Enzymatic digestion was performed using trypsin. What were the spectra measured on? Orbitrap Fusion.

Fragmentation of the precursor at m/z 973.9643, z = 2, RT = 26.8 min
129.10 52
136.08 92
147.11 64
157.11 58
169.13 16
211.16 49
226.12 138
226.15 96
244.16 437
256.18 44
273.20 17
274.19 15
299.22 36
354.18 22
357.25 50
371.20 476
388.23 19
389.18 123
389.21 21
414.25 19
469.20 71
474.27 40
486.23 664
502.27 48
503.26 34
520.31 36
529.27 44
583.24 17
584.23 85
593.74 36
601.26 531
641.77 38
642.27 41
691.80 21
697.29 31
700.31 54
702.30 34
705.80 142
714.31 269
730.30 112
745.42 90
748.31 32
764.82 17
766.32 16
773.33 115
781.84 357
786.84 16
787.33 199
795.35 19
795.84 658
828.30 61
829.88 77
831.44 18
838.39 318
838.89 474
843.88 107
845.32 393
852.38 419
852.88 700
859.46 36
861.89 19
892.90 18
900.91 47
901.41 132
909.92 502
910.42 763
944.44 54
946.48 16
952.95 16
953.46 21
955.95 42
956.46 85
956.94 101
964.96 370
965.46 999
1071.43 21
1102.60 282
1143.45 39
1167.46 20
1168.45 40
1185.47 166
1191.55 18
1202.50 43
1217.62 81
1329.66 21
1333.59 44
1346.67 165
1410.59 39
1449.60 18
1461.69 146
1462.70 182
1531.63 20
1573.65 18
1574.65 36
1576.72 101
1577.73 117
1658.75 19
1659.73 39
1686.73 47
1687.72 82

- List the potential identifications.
  RVDDDEDRSNPQYIPK
Reliability: 99%

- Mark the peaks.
  129.10 [y1-H2O]; 136.08 [immonium Y]; 147.11 [y1]; 226.12 [internal PQ]; 226.15 [y2-H2O]; 244.16 [y2]; 256.18 [b2]; 354.18 [b3-NH3]; 357.25 [y3]; 371.20 [b3]; 389.18 [internal PQY]; 469.20 [b4-NH3]; 486.23 [b4]; 502.27 [internal PQYI]; 520.31 [y4]; 583.24 [b5-H2O]; 584.23 [b5-NH3]; 601.26 [b5]; 641.77 [b11-NH3(2+)]; 642.27 [b11-NH3(2+) 13C]; 702.30 [a6]; 705.80 [b12-NH3(2+)]; 714.31 [b12(2+)]; 730.30 [b6]; 745.42 [y6]; 786.84 [b13-H2O(2+)]; 787.33 [b13-NH3(2+)]; 795.84 [b13(2+)]; 828.30 [b7-NH3]; 843.88 [b14-NH3(2+)]; 845.32 [b7]; 852.38 [b14(2+)]; 852.88 [b14(2+) 13C]; 859.46 [y7]; 900.91 [b15(2+)]; 964.96 [prec-H2O(2+)]; 965.46 [prec-NH3(2+)]; 1071.43 [b9-NH3]; 1102.60 [y9]; 1185.47 [b10-NH3]; 1202.50 [b10]; 1217.62 [y10]; 1346.67 [y11]; 1410.59 [b12-NH3]; 1461.69 [y12]; 1462.70 [y12 13C]; 1573.65 [b13-NH3]; 1576.72 [y13]; 1577.73 [y13 13C]; 1686.73 [b14-NH3]; 1687.72 [b14-NH3 13C]

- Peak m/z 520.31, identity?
  Peak at m/z 520.31, assigned y4: the last 4 residues (YIPK), charge 1+.

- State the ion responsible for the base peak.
  m/z 965.46 is assigned as prec-NH3(2+), that is, the whole peptide after loss of ammonia.

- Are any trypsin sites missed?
  The chain stayed uncut after R1 and R8, which makes 2.

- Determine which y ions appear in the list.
  y1, y2, y3, y4, y6, y7, y9, y10, y11, y12 and y13.